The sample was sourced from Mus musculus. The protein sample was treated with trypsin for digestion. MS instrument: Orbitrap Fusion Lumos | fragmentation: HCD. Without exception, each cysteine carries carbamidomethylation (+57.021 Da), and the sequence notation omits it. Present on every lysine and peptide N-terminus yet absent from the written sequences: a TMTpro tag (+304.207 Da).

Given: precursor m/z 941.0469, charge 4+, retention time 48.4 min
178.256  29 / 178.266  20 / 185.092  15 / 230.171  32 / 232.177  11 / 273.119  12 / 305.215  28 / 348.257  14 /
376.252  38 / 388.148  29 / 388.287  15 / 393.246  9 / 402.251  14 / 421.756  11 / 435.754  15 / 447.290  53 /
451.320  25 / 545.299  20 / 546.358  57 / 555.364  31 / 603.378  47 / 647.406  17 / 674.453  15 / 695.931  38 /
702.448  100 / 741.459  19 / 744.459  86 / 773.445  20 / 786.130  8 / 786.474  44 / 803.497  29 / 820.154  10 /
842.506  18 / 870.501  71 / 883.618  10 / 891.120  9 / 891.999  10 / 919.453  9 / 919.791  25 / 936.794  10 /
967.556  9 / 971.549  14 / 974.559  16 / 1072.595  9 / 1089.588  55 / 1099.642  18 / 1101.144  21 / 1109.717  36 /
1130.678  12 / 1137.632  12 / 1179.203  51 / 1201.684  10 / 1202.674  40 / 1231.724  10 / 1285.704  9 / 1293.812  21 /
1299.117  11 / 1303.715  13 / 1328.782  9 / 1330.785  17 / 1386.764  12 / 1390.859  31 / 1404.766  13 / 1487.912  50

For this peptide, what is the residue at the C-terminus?
Lysine, K.

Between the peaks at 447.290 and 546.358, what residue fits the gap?
Gap 99.068: valine (V), residue mass 99.068.

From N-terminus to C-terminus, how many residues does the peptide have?
25 residues.

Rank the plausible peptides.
{"AAVGVTGNDITTPPNKEPPPSPEKK": "very high, 99%"}

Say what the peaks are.
451.320 -> y1; 883.618 -> y2; 1109.717 -> y4; 555.364 -> y4++; 1293.812 -> y6; 647.406 -> y6++; 1390.859 -> y7; 695.931 -> y7++; 1487.912 -> y8; 744.459 -> y8++; 1130.678 -> y12++; 1179.203 -> y13++; 786.474 -> y13+++; 820.154 -> y14+++; 376.252 -> b1; 447.290 -> b2; 546.358 -> b3; 603.378 -> b4; 702.448 -> b5; 803.497 -> b6; 974.559 -> b8; 1089.588 -> b9; 1202.674 -> b10; 1303.715 -> b11; 1404.766 -> b12; 1137.632 -> b17++; 842.506 -> b7-H2O; 1285.704 -> b11-H2O; 1386.764 -> b12-H2O; 348.257 -> a1; 674.453 -> a5; 936.794 -> precursor-NH3++++; 185.092 -> internal-PS; 273.119 -> internal-TGN; 388.148 -> internal-TGND; 741.459 -> internal-PPNK; 773.445 -> internal-PNKE; 870.501 -> internal-PPNKE; 967.556 -> internal-PPNKEP; 305.215 -> cleaved tag

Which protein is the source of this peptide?
Microtubule-associated protein 4 (Map4, P27546), residues 647 to 671.

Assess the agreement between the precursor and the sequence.
The calculated value is m/z 941.0452, and the resulting error is +1.8 ppm.

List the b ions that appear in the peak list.
b1, b2, b3, b4, b5, b6, b8, b9, b10, b11, b12 and b17.